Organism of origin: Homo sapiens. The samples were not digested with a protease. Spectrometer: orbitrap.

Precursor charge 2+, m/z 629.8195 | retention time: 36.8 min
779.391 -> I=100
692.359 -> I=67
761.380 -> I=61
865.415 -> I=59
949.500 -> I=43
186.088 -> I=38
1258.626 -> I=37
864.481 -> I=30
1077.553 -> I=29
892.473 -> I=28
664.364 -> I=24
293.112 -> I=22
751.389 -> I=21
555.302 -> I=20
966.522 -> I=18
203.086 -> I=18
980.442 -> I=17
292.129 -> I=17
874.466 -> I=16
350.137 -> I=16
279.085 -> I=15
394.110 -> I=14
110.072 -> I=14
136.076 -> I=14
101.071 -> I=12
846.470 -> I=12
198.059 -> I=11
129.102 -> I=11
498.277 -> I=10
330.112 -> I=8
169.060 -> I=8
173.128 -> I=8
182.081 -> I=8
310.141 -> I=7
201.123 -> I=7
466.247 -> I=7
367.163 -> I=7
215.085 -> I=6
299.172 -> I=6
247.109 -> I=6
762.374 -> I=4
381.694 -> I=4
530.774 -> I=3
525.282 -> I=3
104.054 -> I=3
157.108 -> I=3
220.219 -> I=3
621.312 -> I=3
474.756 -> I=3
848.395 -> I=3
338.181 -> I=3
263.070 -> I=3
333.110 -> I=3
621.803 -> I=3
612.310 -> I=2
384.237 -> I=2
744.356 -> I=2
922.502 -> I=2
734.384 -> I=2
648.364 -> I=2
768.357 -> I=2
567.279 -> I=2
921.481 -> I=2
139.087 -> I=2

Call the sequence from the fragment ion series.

The precursor's neutral mass is 1257.624 Da, given m/z 629.8195 and charge 2+.

We read the y series from the C-terminus, starting from water plus a proton (19.018):
y1 182.081: +163.063 = Y
y2 310.141: +128.060 = Q
y3 367.163: +57.022 = G
y5 567.279: +200.116 = maybe L/I + S, or T + V; order not shown
From the last y ion to the intact peptide (MH+): 691.35 = an unassigned stretch

b series from the N-terminal end, starting value H+ (1.007):
b? 384.237: +383.230 = an unassigned stretch
b? 498.277: +114.040 = N
b? 555.302: +57.025 = G
b? 692.359: +137.057 = H
b? 779.391: +87.032 = S
b? 892.473: +113.082 = L/I
b? 949.500: +57.027 = G
b? 1077.553: +128.053 = Q
Whole peptide (MH+, less water) minus the last b ion: 163.07 = Y

Putting the steps together: [gap 383.230]NGHSLGQY. This is not a full sequence. L stands for leucine or isoleucine, which have the same mass.

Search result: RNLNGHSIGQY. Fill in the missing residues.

Gap 383.230 -> RNL (383.228)
The peptide's calculated mass is 1257.621 Da.

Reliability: near certain
Ions assigned:
immonium Q 101.071
immonium H 110.072
immonium Y 136.076
int SI-CO 173.128
y1 182.081
int GQ 186.088
int SI 201.123
y2-H2O 292.129
y2-NH3 293.112
int IGQ 299.172
y2 310.141
int HSI 338.181
y3-NH3 350.137
y3 367.163
b3 384.237
b9-H2O(2+) 466.247
b4 498.277
b10-NH3(2+) 530.774
b5 555.302
y5 567.279
precursor-NH3(2+) 621.312
a6 664.364
b6 692.359
b7-H2O 761.380
b7-NH3 762.374
b7 779.391
a8 864.481
b8-H2O 874.466
b8 892.473
b9 949.500
b10 1077.553
precursor 1258.626